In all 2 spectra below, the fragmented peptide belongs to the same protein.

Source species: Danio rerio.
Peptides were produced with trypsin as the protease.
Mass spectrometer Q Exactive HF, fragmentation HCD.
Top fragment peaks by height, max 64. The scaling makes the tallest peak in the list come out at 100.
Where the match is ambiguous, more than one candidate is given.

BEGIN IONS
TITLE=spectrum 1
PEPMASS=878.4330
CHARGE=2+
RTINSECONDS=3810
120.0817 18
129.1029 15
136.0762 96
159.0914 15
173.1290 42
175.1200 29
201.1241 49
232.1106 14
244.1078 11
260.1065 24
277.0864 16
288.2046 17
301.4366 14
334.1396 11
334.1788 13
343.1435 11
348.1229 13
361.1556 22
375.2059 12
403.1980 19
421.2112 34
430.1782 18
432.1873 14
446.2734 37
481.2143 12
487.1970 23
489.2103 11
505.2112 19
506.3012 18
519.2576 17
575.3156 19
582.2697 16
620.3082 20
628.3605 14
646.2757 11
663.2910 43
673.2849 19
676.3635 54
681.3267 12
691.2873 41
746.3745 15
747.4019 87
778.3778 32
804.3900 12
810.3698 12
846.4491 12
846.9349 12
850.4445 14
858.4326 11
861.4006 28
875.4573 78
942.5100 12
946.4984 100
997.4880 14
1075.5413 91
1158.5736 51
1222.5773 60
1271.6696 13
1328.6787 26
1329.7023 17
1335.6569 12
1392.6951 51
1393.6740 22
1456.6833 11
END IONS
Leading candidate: SLYGLM[+15.9949]EAQATESALR
Posterior probability: 99%
Other candidates: none close
Assigned peaks:
  175.1200 y1+ +R
  288.2046 y2+ +L
  446.2734 y4+ +SA
  575.3156 y5+ +E
  676.3635 y6+ +T
  747.4019 y7+ +A
  875.4573 y8+ +Q
  946.4984 y9+ +A
  1075.5413 y10+ +E
  1222.5773 y11+ +M[+15.9949]
  1335.6569 y12+ +L
  1392.6951 y13+ +G
  778.3778 y14++ +Y
  201.1241 b2+ +SL
  421.2112 b4+ +YG
  681.3267 b6+ +LM[+15.9949]
  810.3698 b7+ +E
  858.4326 y8-NH3+
  1158.5736 y11-CH4SO+
  1271.6696 y12-CH4SO+
  1328.6787 y13-CH4SO+
  746.3745 y14-CH4SO++
  403.1980 b4-H2O+
  173.1290 a2+
  277.0864 internal M[+15.9949]E
  334.1788 internal LYG
  348.1229 internal M[+15.9949]EA
  481.2143 internal YGLM[+15.9949]
  136.0762 imm. Y

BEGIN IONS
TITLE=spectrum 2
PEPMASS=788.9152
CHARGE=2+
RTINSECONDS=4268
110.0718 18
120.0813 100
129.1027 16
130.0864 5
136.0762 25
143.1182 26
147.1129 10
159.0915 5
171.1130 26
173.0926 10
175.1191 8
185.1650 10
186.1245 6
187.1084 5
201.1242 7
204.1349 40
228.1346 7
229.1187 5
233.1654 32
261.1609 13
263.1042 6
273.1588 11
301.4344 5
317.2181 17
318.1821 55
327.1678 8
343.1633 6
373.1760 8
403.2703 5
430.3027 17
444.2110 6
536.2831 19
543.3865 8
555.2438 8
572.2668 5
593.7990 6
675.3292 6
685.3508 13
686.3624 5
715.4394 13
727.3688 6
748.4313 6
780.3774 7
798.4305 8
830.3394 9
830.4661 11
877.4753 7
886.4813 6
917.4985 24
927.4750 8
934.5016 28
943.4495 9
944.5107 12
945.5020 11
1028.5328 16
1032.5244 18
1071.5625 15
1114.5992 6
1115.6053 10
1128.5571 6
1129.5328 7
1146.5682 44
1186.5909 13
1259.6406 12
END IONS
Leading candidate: GIFINDSN[+0.9840]GDILIGK
Posterior probability: 99%
Other candidates: none close
Assigned peaks:
  147.1129 y1+ +K
  204.1349 y2+ +G
  317.2181 y3+ +I
  430.3027 y4+ +L
  543.3865 y5+ +I
  715.4394 y7+ +GD
  830.4661 y8+ +N[+0.9840]
  917.4985 y9+ +S
  1032.5244 y10+ +D
  1146.5682 y11+ +N
  1259.6406 y12+ +I
  171.1130 b2+ +GI
  318.1821 b3+ +F
  129.1027 y1-H2O+
  130.0864 y1-NH3+
  186.1245 y2-H2O+
  187.1084 y2-NH3+
  1128.5571 y11-H2O+
  1129.5328 b11-H2O+
  143.1182 a2+
  201.1242 internal DI-CO
  228.1346 internal IN
  229.1187 internal DI
  233.1654 internal IF-CO
  261.1609 internal IF
  343.1633 internal IND
  120.0813 imm. F

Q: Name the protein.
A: Lysosomal alpha-glucosidase isoform X1 (gaa2, A0A8M3AXU8).

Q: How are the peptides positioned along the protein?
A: GIFINDSNGDILIGK (497-511), SLYGLMEAQATESALR (605-620).

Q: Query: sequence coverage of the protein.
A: Sequence coverage: 31/966 residues, 3%.